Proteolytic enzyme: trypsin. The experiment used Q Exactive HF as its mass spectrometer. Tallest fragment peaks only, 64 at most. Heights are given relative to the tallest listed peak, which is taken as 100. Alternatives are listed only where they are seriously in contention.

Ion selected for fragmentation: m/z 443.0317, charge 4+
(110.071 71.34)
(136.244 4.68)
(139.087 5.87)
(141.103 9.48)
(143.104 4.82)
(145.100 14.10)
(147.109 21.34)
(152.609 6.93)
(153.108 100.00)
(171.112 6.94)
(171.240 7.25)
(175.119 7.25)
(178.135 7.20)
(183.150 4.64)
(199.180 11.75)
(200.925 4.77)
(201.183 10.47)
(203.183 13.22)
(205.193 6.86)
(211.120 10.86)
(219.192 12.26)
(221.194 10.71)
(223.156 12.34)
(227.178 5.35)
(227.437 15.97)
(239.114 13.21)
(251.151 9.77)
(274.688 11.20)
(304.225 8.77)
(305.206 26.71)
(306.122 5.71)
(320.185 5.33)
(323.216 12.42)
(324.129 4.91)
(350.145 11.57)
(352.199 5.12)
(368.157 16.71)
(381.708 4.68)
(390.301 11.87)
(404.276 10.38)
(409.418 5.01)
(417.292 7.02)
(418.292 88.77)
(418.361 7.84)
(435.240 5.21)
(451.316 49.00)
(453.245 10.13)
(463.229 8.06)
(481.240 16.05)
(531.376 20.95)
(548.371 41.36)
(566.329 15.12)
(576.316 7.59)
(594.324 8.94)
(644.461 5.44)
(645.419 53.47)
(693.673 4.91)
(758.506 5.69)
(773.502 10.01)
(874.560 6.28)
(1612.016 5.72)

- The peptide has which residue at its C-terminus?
  K (lysine).

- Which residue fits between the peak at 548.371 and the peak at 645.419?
  The gap is 97.048, which matches proline (P), residue mass 97.053.

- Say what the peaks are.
  451.32 -> y(1) +K[iTRAQ8plex] | 548.37 -> y(2) +P | 274.69 -> y(2)^2 | 645.42 -> y(3) +P | 323.22 -> y(3)^2 | 758.51 -> y(4) +L | 418.29 -> b(1) +[iTRAQ8plex]-L | 531.38 -> b(2) +L | 644.46 -> b(3) +L | 773.50 -> b(4) +E | 874.56 -> b(5) +T | 390.30 -> a(1) | 223.16 -> internal-HL-CO | 239.11 -> internal-TH | 251.15 -> internal-HL | 350.15 -> internal-ETH-H2O | 352.20 -> internal-THL | 368.16 -> internal-ETH | 481.24 -> internal-LETH | 110.07 -> imm(H)

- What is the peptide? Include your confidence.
  1. [iTRAQ8plex]-LLLETHLPPK[iTRAQ8plex] (0.99)

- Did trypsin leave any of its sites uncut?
  No missed cleavages.

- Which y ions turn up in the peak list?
  y1, y2, y3 and y4.

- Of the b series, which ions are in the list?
  b1, b2, b3, b4 and b5.

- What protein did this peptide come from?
  Nucleolar protein 56 (NOP56, A0A452FTT6), residues 78 to 87; the same sequence is also encoded elsewhere (other genes: 1).